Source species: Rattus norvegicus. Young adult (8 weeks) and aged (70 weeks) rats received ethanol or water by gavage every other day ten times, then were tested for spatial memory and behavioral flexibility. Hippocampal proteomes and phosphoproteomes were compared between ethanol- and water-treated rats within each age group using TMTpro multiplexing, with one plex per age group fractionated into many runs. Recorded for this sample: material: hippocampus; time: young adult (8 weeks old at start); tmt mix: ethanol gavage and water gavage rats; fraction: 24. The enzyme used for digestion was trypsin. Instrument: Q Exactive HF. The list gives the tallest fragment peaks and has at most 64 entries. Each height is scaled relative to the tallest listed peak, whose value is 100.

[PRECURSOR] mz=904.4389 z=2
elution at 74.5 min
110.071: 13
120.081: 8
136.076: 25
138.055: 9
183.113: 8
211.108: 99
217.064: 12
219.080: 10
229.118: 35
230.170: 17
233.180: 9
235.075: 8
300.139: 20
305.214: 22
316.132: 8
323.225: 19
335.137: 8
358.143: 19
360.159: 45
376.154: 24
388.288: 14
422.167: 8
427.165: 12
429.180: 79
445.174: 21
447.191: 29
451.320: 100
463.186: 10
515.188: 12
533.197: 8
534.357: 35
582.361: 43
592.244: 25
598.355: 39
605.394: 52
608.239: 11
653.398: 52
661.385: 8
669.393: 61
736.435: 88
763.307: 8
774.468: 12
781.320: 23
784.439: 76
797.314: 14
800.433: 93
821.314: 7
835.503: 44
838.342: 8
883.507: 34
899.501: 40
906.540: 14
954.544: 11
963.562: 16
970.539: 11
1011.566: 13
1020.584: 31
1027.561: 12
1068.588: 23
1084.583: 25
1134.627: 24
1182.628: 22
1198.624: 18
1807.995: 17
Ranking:
1. (+42.01)-SVMSYNGGAVMAM(+15.99)K(+304.21): weak, 55%
2. (+42.01)-SVMSYNGGAVM(+15.99)AMK(+304.21): weak, 40%
Observed mass: 1806.863 Da
Peak annotations (top candidate): 136.076 [imm Y], 211.108 [b2-H2O+], 219.080 [internal MS], 229.118 [b2+], 305.214 [tag ion], 335.137 [internal YNG], 360.159 [b3+], 422.167 [internal SYNG], 429.180 [b4-H2O+], 447.191 [b4+], 451.320 [y1+], 534.357 [y2-CH4SO+], 592.244 [b5-H2O+], 598.355 [y2+], 605.394 [y3-CH4SO+], 669.393 [y3+], 736.435 [y4-CH4SO+], 763.307 [b7-H2O+], 781.320 [b7+], 800.433 [y4+], 821.314 [b8-NH3+], 835.503 [y5-CH4SO+], 838.342 [b8+], 899.501 [y5+], 906.540 [y6-CH4SO+], 963.562 [y7-CH4SO+], 970.539 [y6+], 1020.584 [y8-CH4SO+], 1027.561 [y7+], 1084.583 [y8+], 1134.627 [y9-CH4SO+], 1198.624 [y9+]